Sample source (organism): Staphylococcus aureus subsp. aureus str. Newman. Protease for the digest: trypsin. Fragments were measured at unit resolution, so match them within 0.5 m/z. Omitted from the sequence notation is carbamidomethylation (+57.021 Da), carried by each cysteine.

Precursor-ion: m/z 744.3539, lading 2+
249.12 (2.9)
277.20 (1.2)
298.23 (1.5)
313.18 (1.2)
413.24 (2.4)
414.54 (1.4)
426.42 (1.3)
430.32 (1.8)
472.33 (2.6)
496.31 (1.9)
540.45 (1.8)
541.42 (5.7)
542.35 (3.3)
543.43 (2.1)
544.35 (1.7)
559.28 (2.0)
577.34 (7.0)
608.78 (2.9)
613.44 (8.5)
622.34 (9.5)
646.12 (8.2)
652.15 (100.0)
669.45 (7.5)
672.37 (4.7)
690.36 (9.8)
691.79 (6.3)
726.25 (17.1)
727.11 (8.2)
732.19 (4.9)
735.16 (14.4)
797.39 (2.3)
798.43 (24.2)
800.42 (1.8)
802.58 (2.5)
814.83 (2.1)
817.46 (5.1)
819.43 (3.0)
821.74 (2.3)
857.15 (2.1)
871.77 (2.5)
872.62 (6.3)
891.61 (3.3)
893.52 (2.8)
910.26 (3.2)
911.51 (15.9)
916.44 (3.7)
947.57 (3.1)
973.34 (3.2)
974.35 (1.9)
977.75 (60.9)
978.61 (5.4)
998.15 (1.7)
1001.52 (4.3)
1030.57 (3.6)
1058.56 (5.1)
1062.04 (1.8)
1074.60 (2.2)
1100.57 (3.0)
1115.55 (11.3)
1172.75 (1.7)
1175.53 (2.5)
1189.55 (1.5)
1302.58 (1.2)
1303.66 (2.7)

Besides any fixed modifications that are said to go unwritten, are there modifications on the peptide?
Yes (a heavy SILAC label on R12).

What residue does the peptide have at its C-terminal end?
Arginine, R.

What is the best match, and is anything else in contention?
DEQGFIEQDIQR[Label:13C(6)15N(4)]
Confidence: confident
Other candidates: none

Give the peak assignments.
y2 313.18
b4-NH3 413.24
y4 541.42
b5-H2O 559.28
b5 577.34
y10-H2O(2+) 613.44
y10(2+) 622.34
y5 669.45
b6-H2O 672.37
b6 690.36
precursor-H2O(2+) 735.16
y6 798.43
b7 819.43
y7-H2O 893.52
y7 911.51
b8 947.57
y8 1058.56
y9 1115.55
b10 1175.53
b11 1303.66

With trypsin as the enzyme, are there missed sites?
It has none.

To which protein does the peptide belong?
Transcription elongation factor GreA (greA, A6QHF1), residues 56 to 67.

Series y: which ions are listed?
y2, y4, y5, y6, y7, y8, y9 and y10.

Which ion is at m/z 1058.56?
Peak at m/z 1058.56, assigned y8: the last 8 residues (FIEQDIQR), charge 1+.